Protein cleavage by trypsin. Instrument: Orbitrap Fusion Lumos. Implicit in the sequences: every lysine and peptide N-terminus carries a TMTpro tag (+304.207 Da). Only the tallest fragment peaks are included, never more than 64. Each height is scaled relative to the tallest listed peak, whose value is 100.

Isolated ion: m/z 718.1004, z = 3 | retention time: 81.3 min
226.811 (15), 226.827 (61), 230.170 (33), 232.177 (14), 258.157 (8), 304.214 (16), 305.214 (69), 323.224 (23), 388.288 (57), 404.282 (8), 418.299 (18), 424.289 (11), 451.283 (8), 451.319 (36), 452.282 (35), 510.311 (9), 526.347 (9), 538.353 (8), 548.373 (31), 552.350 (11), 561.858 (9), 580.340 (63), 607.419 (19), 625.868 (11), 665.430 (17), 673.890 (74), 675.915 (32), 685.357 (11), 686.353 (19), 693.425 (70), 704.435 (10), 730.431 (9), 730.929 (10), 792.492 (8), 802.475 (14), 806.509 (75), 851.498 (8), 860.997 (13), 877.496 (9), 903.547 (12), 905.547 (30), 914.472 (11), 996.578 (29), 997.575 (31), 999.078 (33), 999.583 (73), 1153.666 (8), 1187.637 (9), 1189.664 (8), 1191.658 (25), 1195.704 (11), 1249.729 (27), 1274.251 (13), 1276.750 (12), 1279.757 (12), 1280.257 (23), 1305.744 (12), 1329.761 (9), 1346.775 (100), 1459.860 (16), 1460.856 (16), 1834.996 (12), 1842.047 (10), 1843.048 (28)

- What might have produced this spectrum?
  1. FQILPPGIYPDRK (confidence 0.98)

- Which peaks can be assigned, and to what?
  304.214 y2++; 305.214 intact tag; 424.289 a1+; 451.319 y1+; 452.282 b1+; 552.350 a2+; 580.340 b2+; 607.419 y2+; 665.430 a3+; 673.890 y9++; 693.425 b3+; 704.435 y3-H2O+; 730.431 y10++; 730.929 y10++ iso1; 802.475 y4-NH3+; 806.509 b4+; 1249.729 y8+; 1346.775 y9+; 1459.860 y10+; 1460.856 y10+ iso1